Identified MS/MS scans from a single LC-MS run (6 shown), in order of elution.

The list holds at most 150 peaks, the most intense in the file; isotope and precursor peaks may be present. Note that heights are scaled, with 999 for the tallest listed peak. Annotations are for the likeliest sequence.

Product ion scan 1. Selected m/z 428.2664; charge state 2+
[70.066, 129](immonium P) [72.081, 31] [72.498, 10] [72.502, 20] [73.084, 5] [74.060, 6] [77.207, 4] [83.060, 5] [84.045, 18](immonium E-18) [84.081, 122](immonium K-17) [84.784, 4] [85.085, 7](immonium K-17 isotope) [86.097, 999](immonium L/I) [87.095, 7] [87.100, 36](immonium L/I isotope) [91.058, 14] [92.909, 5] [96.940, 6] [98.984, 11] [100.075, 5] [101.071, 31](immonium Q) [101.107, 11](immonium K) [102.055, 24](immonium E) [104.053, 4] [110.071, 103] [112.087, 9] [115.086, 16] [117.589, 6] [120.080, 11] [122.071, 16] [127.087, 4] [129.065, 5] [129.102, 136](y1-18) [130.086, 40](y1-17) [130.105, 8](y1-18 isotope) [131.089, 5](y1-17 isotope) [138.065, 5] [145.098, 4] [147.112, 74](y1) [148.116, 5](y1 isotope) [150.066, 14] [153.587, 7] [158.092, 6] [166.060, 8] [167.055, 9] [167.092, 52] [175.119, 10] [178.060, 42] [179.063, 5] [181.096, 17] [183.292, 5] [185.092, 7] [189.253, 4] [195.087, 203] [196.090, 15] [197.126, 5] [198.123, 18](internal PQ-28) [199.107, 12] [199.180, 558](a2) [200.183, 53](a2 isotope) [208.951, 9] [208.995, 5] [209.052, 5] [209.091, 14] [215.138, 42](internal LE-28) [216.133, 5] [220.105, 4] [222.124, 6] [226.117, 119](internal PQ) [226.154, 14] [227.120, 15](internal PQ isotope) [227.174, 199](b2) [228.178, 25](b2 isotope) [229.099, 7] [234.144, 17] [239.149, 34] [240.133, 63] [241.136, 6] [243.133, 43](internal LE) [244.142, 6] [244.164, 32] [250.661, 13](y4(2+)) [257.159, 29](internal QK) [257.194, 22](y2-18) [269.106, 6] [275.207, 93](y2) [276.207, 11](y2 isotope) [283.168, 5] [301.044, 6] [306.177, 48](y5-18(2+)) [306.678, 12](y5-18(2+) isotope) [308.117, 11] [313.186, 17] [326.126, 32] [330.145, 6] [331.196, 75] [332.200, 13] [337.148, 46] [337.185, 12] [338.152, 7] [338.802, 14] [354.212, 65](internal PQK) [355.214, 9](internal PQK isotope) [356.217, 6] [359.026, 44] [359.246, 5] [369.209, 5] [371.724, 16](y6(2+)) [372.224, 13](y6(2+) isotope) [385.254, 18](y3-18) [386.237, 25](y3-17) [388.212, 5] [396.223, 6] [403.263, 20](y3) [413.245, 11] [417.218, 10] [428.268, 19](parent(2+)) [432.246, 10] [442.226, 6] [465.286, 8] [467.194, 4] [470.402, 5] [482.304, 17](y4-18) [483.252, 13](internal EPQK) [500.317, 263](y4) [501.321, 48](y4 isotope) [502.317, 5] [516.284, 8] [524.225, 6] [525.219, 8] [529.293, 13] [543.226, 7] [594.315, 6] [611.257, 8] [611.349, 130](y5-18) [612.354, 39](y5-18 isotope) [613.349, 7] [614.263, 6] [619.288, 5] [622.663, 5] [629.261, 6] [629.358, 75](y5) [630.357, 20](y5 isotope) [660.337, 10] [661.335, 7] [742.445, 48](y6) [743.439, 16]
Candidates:
* LLEPQKK | confident, 99%
Modified residues: none
Observed mass: 854.518 Da

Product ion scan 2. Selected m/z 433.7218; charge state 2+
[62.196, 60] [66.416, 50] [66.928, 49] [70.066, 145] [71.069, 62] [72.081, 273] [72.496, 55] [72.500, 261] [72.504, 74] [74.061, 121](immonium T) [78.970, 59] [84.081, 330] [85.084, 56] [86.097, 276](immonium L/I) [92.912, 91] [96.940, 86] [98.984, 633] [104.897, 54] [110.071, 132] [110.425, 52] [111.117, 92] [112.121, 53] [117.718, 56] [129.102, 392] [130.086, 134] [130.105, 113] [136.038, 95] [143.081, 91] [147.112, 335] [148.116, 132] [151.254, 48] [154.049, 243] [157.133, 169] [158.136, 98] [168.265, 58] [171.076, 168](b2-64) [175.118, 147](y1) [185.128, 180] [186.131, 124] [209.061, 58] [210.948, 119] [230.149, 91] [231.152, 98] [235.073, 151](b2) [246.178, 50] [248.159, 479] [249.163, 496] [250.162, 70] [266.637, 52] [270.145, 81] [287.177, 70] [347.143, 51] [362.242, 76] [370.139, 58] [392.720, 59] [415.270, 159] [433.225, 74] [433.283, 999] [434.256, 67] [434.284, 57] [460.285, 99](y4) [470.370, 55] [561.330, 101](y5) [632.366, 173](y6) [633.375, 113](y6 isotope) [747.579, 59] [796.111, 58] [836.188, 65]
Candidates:
* SM[Oxidation]ATATLR | fairly confident, 90%
Modified residues: oxidation on M2
Observed mass: 865.429 Da

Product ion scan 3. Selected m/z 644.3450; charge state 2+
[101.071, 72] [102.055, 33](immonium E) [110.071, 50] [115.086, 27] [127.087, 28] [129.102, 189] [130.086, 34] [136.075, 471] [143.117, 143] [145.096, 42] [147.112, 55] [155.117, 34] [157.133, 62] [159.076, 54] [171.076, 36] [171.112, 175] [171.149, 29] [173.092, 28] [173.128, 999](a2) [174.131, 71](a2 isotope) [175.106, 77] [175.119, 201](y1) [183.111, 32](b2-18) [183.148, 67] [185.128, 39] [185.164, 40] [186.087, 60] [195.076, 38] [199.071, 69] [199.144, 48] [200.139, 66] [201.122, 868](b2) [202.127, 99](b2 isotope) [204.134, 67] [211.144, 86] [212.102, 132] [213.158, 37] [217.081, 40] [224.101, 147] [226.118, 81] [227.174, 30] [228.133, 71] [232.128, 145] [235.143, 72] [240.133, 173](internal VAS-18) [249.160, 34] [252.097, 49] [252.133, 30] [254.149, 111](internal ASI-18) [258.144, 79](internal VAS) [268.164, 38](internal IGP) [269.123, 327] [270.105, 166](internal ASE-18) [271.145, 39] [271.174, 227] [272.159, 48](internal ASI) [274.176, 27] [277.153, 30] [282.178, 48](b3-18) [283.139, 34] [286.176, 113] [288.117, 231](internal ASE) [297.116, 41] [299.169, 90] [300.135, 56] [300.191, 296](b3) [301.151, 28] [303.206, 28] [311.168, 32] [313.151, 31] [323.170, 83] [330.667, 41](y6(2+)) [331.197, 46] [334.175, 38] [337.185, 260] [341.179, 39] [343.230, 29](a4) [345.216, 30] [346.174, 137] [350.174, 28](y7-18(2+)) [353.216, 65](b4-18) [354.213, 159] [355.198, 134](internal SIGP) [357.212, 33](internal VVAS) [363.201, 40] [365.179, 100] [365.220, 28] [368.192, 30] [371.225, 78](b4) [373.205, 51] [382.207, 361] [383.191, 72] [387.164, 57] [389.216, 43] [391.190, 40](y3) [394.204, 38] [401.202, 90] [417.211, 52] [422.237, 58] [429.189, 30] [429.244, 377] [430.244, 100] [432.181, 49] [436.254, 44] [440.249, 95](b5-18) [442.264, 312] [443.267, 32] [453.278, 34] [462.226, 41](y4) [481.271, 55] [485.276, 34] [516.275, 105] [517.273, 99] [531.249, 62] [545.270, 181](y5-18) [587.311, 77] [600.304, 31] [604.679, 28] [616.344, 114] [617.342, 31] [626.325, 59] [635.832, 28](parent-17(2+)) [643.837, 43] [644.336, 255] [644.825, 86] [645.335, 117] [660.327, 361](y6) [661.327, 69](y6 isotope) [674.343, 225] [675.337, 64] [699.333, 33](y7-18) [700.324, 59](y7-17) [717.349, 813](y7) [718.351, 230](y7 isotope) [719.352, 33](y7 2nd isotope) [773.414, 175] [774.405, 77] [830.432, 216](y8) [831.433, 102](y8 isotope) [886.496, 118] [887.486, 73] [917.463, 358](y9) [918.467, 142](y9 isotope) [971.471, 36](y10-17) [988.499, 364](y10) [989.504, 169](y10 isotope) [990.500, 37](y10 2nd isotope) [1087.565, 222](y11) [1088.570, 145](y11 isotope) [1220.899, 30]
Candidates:
* TVVASIGPTASER | confident, 99%
Modified residues: none
Observed mass: 1286.675 Da

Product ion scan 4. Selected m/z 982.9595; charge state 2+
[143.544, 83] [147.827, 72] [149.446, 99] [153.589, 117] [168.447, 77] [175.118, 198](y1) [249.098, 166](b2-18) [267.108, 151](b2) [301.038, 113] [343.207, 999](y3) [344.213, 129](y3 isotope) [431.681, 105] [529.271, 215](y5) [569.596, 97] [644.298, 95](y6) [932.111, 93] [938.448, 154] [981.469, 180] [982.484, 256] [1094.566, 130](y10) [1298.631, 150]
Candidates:
* EHGSQQGFISHIDADPAR | fairly confident, 90%
Modified residues: none
Observed mass: 1963.904 Da

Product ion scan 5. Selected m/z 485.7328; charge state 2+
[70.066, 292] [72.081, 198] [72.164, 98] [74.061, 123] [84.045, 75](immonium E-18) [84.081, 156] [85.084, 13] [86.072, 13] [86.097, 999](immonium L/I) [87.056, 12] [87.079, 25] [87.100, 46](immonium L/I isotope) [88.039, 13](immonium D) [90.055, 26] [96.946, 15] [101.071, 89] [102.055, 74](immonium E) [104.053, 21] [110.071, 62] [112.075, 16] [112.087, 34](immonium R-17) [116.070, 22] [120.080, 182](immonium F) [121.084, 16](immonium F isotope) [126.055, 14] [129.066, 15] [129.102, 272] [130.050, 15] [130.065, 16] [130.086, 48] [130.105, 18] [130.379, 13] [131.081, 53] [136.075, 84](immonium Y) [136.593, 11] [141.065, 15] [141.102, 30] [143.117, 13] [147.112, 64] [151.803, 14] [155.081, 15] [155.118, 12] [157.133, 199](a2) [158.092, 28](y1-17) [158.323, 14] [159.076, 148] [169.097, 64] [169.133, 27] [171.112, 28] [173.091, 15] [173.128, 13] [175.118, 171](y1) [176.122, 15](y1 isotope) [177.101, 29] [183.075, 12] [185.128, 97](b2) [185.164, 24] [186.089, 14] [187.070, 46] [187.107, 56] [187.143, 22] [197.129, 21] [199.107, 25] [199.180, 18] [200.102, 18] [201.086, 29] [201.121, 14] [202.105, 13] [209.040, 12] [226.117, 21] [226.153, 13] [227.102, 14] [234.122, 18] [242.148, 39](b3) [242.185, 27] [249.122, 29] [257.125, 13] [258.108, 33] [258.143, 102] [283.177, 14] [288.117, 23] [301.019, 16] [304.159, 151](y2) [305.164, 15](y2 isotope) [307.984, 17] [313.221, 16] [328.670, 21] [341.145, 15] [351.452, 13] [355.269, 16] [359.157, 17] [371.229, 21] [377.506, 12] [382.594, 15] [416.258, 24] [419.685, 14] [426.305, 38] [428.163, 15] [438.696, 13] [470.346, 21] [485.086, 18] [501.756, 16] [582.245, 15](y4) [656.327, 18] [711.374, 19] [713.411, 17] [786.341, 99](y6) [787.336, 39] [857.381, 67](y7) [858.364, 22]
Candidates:
* LAGFYDER | confident, 98%
Modified residues: none
Observed mass: 969.451 Da

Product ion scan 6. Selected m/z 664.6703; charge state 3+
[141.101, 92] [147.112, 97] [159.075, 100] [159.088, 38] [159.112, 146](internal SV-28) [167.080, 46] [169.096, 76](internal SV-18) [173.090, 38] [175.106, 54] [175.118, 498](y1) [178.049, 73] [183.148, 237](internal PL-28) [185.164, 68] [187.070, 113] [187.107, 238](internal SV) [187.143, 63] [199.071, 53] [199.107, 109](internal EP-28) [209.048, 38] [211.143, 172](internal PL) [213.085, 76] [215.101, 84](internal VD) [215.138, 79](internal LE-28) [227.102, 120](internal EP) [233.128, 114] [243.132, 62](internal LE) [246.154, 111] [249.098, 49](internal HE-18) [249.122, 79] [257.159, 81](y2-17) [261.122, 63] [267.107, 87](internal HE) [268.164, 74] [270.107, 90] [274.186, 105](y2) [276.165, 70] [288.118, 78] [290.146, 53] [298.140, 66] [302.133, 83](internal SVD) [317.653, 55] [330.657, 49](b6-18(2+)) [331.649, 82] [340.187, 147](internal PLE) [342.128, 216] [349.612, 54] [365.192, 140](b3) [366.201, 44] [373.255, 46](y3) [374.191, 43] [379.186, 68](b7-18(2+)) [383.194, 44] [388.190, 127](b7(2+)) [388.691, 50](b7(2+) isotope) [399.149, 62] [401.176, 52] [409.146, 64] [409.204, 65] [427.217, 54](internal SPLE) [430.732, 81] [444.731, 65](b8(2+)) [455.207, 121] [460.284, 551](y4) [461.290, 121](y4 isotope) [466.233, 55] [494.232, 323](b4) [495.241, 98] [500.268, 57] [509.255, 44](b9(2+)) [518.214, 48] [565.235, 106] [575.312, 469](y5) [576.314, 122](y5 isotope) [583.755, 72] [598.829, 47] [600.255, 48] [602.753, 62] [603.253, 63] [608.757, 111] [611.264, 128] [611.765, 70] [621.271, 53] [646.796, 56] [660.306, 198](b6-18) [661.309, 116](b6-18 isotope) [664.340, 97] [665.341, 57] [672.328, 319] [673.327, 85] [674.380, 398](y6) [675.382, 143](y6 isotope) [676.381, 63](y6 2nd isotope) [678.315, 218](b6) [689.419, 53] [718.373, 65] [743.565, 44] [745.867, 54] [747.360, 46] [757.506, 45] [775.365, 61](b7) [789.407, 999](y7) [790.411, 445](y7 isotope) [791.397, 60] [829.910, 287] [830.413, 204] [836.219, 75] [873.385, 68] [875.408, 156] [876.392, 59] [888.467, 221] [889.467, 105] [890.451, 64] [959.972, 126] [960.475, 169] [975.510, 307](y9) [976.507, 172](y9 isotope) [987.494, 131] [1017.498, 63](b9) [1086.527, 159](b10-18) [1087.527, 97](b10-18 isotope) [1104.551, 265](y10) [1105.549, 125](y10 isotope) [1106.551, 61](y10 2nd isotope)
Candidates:
* INHEPSPLESVDVDSVVR | confident, 99%
Modified residues: none
Observed mass: 1990.989 Da

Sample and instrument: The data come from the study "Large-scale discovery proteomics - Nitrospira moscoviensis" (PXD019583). The sample was prepared from Nitrospira moscoviensis. Sample details: run type: fraction series; strain: M-1; genome: NZ_CP011801.1; material: cells; medium: NOB mineral salts medium with nitrite; setting: membrane bioreactor, steady state; extract: soluble protein fraction, high pH reversed-phase fractionated; fraction: high pH fraction 3. Digested with trypsin. Instrument for these spectra: Q Exactive.